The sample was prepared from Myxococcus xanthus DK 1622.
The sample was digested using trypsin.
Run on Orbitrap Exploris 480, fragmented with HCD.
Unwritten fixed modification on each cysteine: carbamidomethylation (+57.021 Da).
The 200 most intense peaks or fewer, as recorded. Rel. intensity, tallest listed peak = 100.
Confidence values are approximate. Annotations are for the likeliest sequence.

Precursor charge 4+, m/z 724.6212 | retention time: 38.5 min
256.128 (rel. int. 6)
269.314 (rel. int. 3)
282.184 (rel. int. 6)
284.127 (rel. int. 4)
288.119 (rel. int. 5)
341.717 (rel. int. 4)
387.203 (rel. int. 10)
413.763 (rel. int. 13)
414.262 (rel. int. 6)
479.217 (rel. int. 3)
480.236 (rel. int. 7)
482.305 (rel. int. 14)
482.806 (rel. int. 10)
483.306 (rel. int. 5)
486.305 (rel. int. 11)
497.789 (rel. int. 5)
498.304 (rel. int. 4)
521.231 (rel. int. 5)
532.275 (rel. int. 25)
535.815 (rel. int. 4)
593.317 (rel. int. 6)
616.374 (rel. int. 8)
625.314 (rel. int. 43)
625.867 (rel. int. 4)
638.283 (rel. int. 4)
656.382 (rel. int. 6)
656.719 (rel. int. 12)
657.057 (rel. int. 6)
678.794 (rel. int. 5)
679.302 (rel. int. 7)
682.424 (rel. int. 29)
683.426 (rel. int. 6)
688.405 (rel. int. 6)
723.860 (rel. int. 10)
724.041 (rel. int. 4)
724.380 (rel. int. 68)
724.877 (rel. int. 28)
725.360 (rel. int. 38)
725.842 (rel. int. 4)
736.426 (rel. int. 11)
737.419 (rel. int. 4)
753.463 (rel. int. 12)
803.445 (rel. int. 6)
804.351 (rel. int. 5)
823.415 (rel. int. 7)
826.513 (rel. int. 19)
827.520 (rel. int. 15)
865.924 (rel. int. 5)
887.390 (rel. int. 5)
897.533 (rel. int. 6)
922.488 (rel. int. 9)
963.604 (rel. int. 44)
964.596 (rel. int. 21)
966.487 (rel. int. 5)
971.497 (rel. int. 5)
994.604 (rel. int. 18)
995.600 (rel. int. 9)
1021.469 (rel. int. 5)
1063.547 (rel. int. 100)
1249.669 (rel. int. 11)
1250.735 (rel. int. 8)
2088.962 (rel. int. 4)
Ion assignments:
y4 486.305
y6 +PV 682.424
y6++ 341.717
y7 +A 753.463
y9 +PL 963.604
y9++ 482.305
y12 +TSV 1250.735
y12++ 625.867
y7-NH3 736.426
int. PLA 282.184
int. ESA 288.119
y9++ iso1 482.806
y9++ iso2 483.306
y6 iso1 683.426
Candidate sequences:
1. EAPPESAFEETADTVATSVPLAPVPLTR (uncertain)
Measured neutral mass: 2894.456 Da